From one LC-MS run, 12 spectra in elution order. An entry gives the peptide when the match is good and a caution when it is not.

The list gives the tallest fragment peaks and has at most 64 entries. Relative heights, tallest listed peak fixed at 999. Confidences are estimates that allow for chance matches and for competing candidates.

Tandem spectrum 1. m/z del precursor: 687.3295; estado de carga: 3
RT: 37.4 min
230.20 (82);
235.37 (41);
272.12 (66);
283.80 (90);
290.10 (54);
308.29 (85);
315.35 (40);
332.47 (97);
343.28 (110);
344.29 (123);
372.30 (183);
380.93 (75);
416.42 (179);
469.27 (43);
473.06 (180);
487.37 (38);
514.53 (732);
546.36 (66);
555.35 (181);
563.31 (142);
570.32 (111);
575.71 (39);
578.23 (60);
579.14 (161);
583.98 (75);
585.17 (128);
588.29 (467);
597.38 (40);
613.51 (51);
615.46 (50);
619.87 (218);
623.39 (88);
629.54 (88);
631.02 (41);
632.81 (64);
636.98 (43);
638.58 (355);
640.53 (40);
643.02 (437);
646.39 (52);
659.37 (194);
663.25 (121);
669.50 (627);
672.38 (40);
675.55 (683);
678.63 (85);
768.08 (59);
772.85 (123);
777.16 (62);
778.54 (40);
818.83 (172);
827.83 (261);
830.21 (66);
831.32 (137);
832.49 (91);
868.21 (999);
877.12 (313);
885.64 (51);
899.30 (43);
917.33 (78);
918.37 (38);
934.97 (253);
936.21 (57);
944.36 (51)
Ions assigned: 372.30 b(2) +(+229.16)-AA; 469.27 b(3) +P; 283.80 b(4)++ +P; 663.25 b(5) +P; 831.32 b(7) +PA; 944.36 b(8) +L; 563.31 b(9)++ +T(+79.97); 669.50 b(11)++ +PD; 877.12 b(15)++; 514.53 b(9)-H3PO4++; 778.54 b(14)-H3PO4++; 885.64 b(16)-H3PO4++; 827.83 b(15)-H3PO4++ or b(14)++; 832.49 b(7) isotope
Leading candidate: (+229.16)-AAPPPPALT(+79.97)PDSQTVDSS - 90%
Bonds covered: 9 of 17

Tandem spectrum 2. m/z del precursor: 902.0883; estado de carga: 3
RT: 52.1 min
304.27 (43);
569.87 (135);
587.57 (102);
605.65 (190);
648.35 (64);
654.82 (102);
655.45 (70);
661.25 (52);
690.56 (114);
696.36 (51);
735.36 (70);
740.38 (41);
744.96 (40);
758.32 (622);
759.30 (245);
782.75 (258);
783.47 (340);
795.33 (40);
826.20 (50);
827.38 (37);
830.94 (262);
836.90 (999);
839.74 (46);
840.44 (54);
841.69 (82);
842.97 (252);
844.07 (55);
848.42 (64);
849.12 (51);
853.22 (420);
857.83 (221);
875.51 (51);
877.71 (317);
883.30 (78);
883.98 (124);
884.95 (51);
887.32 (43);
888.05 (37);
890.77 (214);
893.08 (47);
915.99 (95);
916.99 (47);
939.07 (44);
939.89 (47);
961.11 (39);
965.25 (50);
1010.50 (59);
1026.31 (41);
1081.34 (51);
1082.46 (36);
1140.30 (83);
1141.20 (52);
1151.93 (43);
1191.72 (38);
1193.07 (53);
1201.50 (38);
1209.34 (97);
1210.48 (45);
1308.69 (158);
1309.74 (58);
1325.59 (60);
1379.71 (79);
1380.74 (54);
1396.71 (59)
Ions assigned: 304.27 y(2) +ER; 661.25 y(5) +PPY; 758.32 y(6) +P; 1026.31 y(8) +ST(+79.97); 1140.30 y(9) +N; 1325.59 y(11) +NA; 1396.71 y(12) +A; 648.35 b(4); 735.36 b(5) +S; 569.87 b(9)++; 1209.34 b(10) +A; 1308.69 b(11) +V; 1379.71 b(12) +A; 690.56 b(12)++; 782.75 b(14)++ +NA; 848.42 b(6)-H2O; 830.94 b(15)-H2O++; 1151.93 b(21)-H3PO4++; 759.30 y(6) isotope; 1141.20 y(9) isotope; 1210.48 b(10) isotope; 1309.74 b(11) isotope; 1380.74 b(12) isotope
Leading candidate: (+229.16)-AAYLSMSQGAVANANST(+79.97)PPPYER - 95%
Bonds covered: 11 of 22

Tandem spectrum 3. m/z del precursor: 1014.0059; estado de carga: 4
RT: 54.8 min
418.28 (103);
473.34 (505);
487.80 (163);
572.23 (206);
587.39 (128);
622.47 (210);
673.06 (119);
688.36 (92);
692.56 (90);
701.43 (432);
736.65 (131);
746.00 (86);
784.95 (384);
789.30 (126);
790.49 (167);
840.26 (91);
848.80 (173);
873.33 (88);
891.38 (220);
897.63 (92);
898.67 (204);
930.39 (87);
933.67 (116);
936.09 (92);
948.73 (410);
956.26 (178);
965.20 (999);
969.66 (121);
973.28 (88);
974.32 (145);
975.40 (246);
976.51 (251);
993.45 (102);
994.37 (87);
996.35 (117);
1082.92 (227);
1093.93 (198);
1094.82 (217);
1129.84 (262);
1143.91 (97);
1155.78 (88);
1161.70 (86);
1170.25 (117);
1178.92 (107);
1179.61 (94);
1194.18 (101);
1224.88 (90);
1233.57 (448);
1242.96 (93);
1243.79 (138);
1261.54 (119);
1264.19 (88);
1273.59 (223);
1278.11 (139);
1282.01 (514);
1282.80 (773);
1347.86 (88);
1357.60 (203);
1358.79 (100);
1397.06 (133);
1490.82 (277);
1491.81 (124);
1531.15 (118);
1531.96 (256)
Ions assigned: 473.34 y(2) +PK(+229.16); 587.39 y(3) +N; 688.36 y(4) +T; 789.30 y(5) +T; 784.95 y(12)++; 898.67 y(14)++ +VQ; 1082.92 y(18)++; 1233.57 y(21)++ +TSL; 1282.01 y(22)++ +P; 1397.06 y(24)++ +TQ; 1531.15 y(27)++ +PTA; 418.28 b(2) +(+229.16)-ST; 790.49 b(6); 891.38 b(7) +T; 1261.54 b(11); 1490.82 b(13) +TQ; 1129.84 b(21)++; 1179.61 b(22)++ +V; 1347.86 y(24)-H3PO4++; 936.09 b(17)-H2O++; 1170.25 b(22)-H2O++; 1491.81 b(13) isotope
Leading candidate: (+229.16)-STPSTSTTPTATQPTSLGQLAVQSPGQS(+79.97)N(+0.98)QTTNPK(+229.16) - 45% / (+229.16)-STPSTSTTPTATQPTSLGQLAVQSPGQ(+0.98)S(+79.97)NQTTNPK(+229.16) - 15% / (+229.16)-STPSTSTTPTATQPTSLGQLAVQSPGQS(+79.97)NQ(+0.98)TTNPK(+229.16) - 10% / (+229.16)-STPSTSTTPTATQPTSLGQLAVQS(+79.97)PGQSNQTTNPK(+229.16) via the M+1 peak - 10% / another sequence or form - 20%

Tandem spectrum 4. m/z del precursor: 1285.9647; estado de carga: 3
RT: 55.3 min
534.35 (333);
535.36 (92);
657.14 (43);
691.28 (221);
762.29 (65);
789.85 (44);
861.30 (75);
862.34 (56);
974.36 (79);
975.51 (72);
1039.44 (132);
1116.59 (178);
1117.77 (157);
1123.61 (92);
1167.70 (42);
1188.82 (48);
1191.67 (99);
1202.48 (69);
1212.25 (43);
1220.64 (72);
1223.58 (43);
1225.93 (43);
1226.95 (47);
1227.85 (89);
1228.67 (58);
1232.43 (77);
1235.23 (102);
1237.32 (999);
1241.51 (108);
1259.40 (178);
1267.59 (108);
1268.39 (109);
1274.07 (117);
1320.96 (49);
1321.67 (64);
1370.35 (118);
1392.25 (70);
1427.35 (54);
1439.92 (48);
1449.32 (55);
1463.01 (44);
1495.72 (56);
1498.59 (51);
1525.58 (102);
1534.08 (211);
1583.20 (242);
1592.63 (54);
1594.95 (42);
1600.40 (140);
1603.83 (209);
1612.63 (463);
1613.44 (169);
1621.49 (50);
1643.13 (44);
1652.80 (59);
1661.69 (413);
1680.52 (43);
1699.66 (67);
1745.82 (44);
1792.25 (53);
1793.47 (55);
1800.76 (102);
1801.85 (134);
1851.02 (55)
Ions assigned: 534.35 y(3) +GTK(+229.16); 1116.59 y(9); 1583.20 y(31)++; 691.28 b(5); 762.29 b(6) +A; 861.30 b(7) +V; 974.36 b(8) +I; 1039.44 b(20)++; 1123.61 b(22)++ +PA; 1370.35 b(27)++; 1603.83 b(32)++; 1661.69 b(33)++ +D; 1267.59 y(11)-NH3; 1592.63 y(14)-NH3; 1392.25 y(28)-H3PO4++; 1498.59 y(30)-H3PO4++; 1534.08 y(31)-H3PO4++; 1237.32 b(25)-H3PO4++; 1594.95 b(32)-H2O++; 1612.63 b(33)-H3PO4++; 535.36 y(3) isotope; 1117.77 y(9) isotope
Leading candidate: (+229.16)-MGGTDAVITN(+0.98)VSGSVSSAGRPASAS(+79.97)PAPNANADGTK(+229.16) via the M+1 peak - 75% / (+229.16)-MGGTDAVITNVSGSVSSAGRPASAS(+79.97)PAPNAN(+0.98)ADGTK(+229.16) via the M+1 peak - 10% / (+229.16)-MGGTDAVITNVSGSVSSAGRPASAS(+79.97)PAPN(+0.98)ANADGTK(+229.16) via the M+1 peak - 5%

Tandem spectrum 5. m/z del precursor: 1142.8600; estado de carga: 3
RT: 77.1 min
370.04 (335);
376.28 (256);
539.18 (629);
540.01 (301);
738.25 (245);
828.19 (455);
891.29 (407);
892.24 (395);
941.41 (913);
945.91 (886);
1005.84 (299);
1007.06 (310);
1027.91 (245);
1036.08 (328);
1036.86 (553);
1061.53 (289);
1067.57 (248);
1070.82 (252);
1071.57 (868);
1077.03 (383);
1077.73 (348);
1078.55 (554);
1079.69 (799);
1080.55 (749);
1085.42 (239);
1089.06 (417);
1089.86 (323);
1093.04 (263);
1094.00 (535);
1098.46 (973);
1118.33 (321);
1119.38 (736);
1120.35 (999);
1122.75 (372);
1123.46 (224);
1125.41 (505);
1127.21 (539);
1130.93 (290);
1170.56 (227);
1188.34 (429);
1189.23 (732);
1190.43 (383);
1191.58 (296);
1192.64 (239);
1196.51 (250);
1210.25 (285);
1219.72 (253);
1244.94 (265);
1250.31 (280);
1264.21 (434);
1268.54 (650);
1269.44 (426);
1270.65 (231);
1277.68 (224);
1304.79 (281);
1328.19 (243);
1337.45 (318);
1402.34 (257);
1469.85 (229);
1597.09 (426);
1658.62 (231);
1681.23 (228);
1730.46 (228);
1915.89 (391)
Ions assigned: 376.28 y(1) +K(+229.16); 1077.73 y(8); 1036.08 y(18)++; 1119.38 y(19)++ +S(+79.97); 1219.72 y(21)++ +SI; 1268.54 y(22)++ +P; 891.29 b(6); 1070.82 y(19)-H3PO4++; 1127.21 y(20)-H3PO4++; 1094.00 b(18)-H2O++; 1122.75 b(19)-H2O++; 1170.56 b(9)-H2O or y(21)-H3PO4++
Leading candidate: (+229.16)-MQNNSSPSIS(+79.97)PNTSFTSDGSPS(+79.97)PLGGIK(+229.16) via the M+1 peak - 30% / (+229.16)-MQNNSS(+79.97)PSISPNTSFTSDGSPS(+79.97)PLGGIK(+229.16) via the M+1 peak - 15% / (+229.16)-MQNNSSPSISPNTSFTSDGS(+79.97)PS(+79.97)PLGGIK(+229.16) via the M+1 peak - 10% / (+229.16)-MQNNSSPS(+79.97)ISPNTSFTSDGSPS(+79.97)PLGGIK(+229.16) via the M+1 peak - 5% / another sequence or form - 40%
Too few site-determining ions to place the modification firmly.

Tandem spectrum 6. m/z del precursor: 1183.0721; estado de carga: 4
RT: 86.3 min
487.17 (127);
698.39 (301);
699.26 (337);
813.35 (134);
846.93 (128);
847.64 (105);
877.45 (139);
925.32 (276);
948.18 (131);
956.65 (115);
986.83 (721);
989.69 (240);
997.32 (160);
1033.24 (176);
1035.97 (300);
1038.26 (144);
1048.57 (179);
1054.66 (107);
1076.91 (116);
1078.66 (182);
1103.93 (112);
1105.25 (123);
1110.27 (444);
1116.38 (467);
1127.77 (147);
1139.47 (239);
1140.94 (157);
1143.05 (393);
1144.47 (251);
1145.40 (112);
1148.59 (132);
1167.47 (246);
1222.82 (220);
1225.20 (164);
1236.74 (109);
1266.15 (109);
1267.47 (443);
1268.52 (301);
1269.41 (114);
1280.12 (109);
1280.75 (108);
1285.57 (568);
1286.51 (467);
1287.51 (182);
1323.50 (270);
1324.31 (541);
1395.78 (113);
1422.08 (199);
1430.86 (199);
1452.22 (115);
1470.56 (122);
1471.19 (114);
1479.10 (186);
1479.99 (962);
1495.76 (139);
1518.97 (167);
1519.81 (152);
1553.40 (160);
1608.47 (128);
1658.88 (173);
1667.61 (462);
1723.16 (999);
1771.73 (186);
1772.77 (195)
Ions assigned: 699.26 y(4); 813.35 y(5) +N; 1395.78 y(11); 698.39 y(11)++; 989.69 y(16)++; 1236.74 y(20)++; 1280.12 y(21)++ +S; 1323.50 y(22)++ +S; 1430.86 y(24)++ +TL; 1479.10 y(25)++ +P; 986.83 y(25)+++; 1035.97 y(26)+++ +M(+15.99); 1078.66 y(27)+++ +E; 1116.38 y(28)+++ +I; 1225.20 y(31)+++ +TQP; 1285.57 b(10); 1495.76 b(12) +PI; 1771.73 b(14) +EM(+15.99); 1518.97 b(25)++; 1667.61 b(28)++ +PTV; 1139.47 b(9)-H2O; 925.32 b(7)-H2O or y(15)++; 1286.51 b(10) isotope
Leading candidate: (+229.16)-SSS(+79.97)PTSSLTQPIEM(+15.99)PTLSSS(+79.97)PTEERPTVGPGQQDNPLLK(+229.16) via the M+1 peak - 35% / (+229.16)-SS(+79.97)SPTSSLTQPIEM(+15.99)PTLSSS(+79.97)PTEERPTVGPGQQDNPLLK(+229.16) via the M+1 peak - 10% / (+229.16)-SSSPTS(+79.97)SLTQPIEM(+15.99)PTLSSS(+79.97)PTEERPTVGPGQQDNPLLK(+229.16) via the M+1 peak - 5% / (+229.16)-SSSPTSS(+79.97)LTQPIEM(+15.99)PTLSSS(+79.97)PTEERPTVGPGQQDNPLLK(+229.16) via the M+1 peak - 5% / another sequence or form - 45%
Too few site-determining ions to place the modification firmly.

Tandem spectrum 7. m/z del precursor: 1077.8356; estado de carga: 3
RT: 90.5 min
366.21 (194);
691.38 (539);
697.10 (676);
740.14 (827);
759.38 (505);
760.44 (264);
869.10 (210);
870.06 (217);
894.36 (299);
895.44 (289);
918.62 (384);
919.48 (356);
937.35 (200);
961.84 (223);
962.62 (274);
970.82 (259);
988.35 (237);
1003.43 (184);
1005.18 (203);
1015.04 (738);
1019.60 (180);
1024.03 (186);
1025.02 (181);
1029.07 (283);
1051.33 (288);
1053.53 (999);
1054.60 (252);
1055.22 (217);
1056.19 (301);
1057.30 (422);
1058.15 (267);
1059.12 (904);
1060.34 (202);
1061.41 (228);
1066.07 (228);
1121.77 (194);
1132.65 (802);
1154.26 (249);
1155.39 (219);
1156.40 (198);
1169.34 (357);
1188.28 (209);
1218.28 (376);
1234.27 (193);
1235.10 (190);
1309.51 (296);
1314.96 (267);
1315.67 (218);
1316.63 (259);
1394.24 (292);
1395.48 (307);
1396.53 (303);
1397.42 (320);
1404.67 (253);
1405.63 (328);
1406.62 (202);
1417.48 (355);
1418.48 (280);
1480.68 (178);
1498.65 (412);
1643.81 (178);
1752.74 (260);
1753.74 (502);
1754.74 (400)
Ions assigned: 759.38 y(5); 1154.26 y(8) +S(+79.97)PM; 740.14 y(12)++; 870.06 y(14)++ +ME; 918.62 y(15)++ +P; 961.84 y(16)++ +S; 1056.19 y(18)++ +GM; 1169.34 y(20)++ +PE; 894.36 b(6); 1395.48 b(11); 1752.74 b(14) +PME; 1314.96 b(24)-H3PO4++ or y(23)-H3PO4++; 760.44 y(5) isotope; 1155.39 y(8) isotope; 1396.53 b(11) isotope
Leading candidate: (+229.16)-GAFM(+15.99)LEPEGMSPMEPAGVS(+79.97)PMPGTQK(+229.16) via the M+1 peak - 75% / (+229.16)-GAFM(+15.99)LEPEGMSPMEPAGVS(+79.97)PMPGTQ(+0.98)K(+229.16) - 5% / (+229.16)-GAFMLEPEGM(+15.99)SPMEPAGVS(+79.97)PMPGTQK(+229.16) via the M+1 peak - 5% / another sequence or form - 15%

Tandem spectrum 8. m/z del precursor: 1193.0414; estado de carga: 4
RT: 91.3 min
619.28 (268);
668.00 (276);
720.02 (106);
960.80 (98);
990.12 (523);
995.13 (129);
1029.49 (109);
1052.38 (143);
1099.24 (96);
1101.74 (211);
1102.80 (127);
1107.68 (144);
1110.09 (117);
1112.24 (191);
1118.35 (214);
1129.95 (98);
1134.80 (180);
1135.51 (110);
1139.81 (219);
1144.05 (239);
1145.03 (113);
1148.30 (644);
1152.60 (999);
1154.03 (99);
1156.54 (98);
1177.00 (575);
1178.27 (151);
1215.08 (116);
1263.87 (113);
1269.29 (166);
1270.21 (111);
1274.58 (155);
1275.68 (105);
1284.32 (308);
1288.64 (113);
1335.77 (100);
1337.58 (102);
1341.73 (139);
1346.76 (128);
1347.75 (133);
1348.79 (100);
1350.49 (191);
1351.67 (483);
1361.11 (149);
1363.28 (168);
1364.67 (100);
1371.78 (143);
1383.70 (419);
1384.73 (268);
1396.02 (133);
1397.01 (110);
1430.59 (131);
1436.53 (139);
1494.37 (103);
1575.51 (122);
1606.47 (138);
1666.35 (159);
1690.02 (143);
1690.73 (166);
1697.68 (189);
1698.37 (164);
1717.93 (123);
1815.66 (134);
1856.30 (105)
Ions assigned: none
Leading candidate: no peptide assigned

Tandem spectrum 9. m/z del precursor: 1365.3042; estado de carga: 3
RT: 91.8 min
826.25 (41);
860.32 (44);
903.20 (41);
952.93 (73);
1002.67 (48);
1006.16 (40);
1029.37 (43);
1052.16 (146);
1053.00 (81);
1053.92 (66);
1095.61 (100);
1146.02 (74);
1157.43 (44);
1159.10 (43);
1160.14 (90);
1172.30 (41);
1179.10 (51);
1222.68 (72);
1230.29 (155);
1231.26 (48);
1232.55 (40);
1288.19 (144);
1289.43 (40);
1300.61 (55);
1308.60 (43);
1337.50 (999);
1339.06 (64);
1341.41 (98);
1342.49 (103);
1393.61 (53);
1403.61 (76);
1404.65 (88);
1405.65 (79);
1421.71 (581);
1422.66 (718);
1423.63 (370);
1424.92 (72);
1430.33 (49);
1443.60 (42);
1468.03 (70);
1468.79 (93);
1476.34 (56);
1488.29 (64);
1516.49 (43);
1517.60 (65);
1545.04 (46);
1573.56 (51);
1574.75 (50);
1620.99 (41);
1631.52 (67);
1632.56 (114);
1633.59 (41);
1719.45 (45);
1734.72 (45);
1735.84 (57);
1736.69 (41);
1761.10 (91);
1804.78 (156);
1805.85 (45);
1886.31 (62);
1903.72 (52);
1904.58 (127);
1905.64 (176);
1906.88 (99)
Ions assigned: 826.25 y(8); 1230.29 y(12); 1516.49 y(15) +SAQ; 1631.52 y(16) +D; 1904.58 y(19) +SSV; 952.93 y(19)++; 1052.16 y(21)++ +VV; 1288.19 y(26)++; 1308.60 b(11); 1421.71 b(12) +I; 1804.78 b(16); 1341.41 y(13)-NH3; 1632.56 y(17)-H3PO4; 860.32 y(18)-H3PO4++; 1905.64 y(20)-H3PO4; 1403.61 b(12)-H2O; 1404.65 b(12)-NH3; 1231.26 y(12) isotope; 1342.49 y(13)-NH3 isotope; 1405.65 b(12)-NH3 isotope; 1633.59 y(17)-H3PO4 isotope; 1805.85 b(16) isotope
Leading candidate: (+229.16)-SAVSPSTFNTSIPTNAVSVVSSVDSAQASDMGGES(+79.97)PGSR via the M+1 peak - 65% / (+229.16)-SAVSPSTFNTSIPTNAVSVVSSVDSAQASDMGGESPGS(+79.97)R via the M+1 peak - 10% / (+229.16)-SAVSPSTFNTSIPTN(+0.98)AVSVVSSVDSAQASDMGGES(+79.97)PGSR - 5% / another sequence or form - 20%

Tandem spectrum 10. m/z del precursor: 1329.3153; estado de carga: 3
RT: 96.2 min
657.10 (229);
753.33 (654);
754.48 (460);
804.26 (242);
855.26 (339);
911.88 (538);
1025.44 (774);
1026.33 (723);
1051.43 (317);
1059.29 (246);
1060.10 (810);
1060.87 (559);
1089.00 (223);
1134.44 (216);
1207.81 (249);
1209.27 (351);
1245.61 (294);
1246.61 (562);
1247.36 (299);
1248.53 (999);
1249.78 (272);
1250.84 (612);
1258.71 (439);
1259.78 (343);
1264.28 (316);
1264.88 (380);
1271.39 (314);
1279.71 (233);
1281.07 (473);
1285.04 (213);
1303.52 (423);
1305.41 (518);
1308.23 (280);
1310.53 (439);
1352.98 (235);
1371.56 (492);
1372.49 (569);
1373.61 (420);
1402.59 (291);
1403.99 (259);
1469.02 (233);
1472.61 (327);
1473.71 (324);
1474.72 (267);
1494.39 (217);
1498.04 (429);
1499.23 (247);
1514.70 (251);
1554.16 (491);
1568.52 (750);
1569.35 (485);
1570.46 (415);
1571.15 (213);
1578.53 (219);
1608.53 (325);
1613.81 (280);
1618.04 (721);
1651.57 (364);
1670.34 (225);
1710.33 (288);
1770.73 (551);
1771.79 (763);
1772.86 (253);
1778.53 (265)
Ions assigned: 753.33 y(7); 1371.56 y(13); 1472.61 y(14) +T; 1770.73 y(34)++; 804.26 b(5); 1245.61 b(10); 1025.44 b(18)++; 1258.71 b(23)-H3PO4++; 1473.71 y(14) isotope
Leading candidate: (+229.16)-SQEMVTGGILGPGNHLLDS(+79.97)PSLTPGEYGDSPVPTPR via the M+1 peak - 45% / (+229.16)-SQEMVTGGILGPGN(+0.98)HLLDS(+79.97)PSLTPGEYGDSPVPTPR - 15% / (+229.16)-SQEMVTGGILGPGNHLLDSPS(+79.97)LTPGEYGDSPVPTPR via the M+1 peak - 10% / (+229.16)-SQEMVTGGILGPGNHLLDSPSLT(+79.97)PGEYGDSPVPTPR via the M+1 peak - 10% / another sequence or form - 20%

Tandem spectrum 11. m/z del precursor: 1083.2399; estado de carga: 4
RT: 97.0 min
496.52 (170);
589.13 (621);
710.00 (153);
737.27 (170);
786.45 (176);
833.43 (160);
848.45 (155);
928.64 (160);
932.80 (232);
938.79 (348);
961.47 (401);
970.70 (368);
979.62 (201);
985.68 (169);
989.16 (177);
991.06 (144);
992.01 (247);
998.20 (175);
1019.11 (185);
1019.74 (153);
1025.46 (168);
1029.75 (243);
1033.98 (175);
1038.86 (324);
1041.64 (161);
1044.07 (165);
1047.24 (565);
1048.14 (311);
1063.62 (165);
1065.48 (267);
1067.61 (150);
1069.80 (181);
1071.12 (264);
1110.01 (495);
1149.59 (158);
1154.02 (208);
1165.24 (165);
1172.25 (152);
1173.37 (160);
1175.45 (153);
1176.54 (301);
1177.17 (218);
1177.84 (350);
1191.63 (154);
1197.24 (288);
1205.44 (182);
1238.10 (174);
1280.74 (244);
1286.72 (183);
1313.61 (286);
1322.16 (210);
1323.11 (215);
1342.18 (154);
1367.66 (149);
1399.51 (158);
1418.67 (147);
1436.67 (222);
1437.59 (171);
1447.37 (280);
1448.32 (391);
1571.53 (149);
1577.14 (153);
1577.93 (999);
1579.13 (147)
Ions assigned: 1172.25 y(10); 970.70 y(17)++; 1047.24 y(19)++ +PG; 1177.84 y(21)++ +PY; 1447.37 y(27)++; 1577.14 y(29)++ +PY; 848.45 b(6); 961.47 b(7) +L; 1176.54 b(9) +NT; 1436.67 b(11) +PY; 1205.44 y(11)-H3PO4; 1399.51 y(12)-NH3; 1418.67 b(11)-H2O; 1280.74 b(23)-H2O++; 1448.32 b(26)-H2O++; 737.27 y(13)++ or y(14)-H3PO4++; 1437.59 b(11) isotope
Leading candidate: (+229.16)-QTQFGGLNTPYPGGLNTPYPGGMT(+79.97)PGLMT(+79.97)PGTGELDM(+15.99)R via the M+1 peak - 25% / (+229.16)-QTQFGGLNTPYPGGLNTPYPGGMT(+79.97)PGLMTPGT(+79.97)GELDM(+15.99)R via the M+1 peak - 15% / (+229.16)-QTQFGGLNTPYPGGLNT(+79.97)PYPGGMTPGLMT(+79.97)PGTGELDM(+15.99)R via the M+1 peak - 10% / (+229.16)-QTQFGGLNTPYPGGLNT(+79.97)PYPGGMTPGLMTPGT(+79.97)GELDM(+15.99)R via the M+1 peak - 5% / another sequence or form - 45%
Too few site-determining ions to place the modification firmly.

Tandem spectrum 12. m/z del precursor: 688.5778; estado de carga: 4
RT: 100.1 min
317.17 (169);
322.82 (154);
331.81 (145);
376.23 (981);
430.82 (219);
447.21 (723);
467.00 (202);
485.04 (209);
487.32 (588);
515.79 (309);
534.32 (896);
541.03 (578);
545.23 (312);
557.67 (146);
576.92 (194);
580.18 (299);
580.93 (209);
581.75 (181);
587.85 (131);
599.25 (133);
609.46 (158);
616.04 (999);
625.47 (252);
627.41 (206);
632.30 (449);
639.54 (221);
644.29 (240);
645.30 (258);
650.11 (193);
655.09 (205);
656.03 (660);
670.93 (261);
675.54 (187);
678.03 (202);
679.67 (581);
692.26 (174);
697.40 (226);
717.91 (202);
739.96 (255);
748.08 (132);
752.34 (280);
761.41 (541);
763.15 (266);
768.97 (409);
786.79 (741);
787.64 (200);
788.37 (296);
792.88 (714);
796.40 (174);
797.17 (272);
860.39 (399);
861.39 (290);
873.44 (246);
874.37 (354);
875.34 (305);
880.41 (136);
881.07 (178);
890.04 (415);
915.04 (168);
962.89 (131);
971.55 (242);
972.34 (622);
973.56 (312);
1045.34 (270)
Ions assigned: 376.23 y(1) +K(+229.16); 447.21 y(2) +A; 534.32 y(3) +S; 331.81 y(4)++ +Q; 576.92 y(8)++; 717.91 y(10)++ +S(+79.97)D; 761.41 y(11)++ +S; 890.04 y(14)++ +GEA; 317.17 b(1) +(+229.16)-S; 545.23 b(3) +PM; 692.26 b(4) +F; 860.39 b(6) +PA; 616.04 b(10)++; 972.34 b(16)++; 1045.34 b(17)++ +F; 645.30 y(4)-NH3; 962.89 b(16)-H2O++
Leading candidate: (+229.16)-SPMFPALGEASS(+79.97)DDDLFQSAK(+229.16) - 55% / (+229.16)-SPMFPALGEAS(+79.97)SDDDLFQSAK(+229.16) - 40%
Too few site-determining ions to place the modification firmly.

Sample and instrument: The sample derives from Homo sapiens. Nuclear/cytosolic fractionation; LysC/trypsin digestion, TMT labelling and pooling, Fe-NTA phosphopeptide enrichment, high-pH reversed-phase fractionation (6 fractions); nanoLC on Accucore150 C18, Orbitrap Fusion Lumos, SPS-MS3 TMT. Recorded for this sample: strain: HEK293T; material: cells; extract: phosphopeptide enrichment (Fe-NTA); fraction: 6. Digested with trypsin. Acquired on Orbitrap Fusion Lumos with CID. Fragment m/z values are accurate only to about 0.5.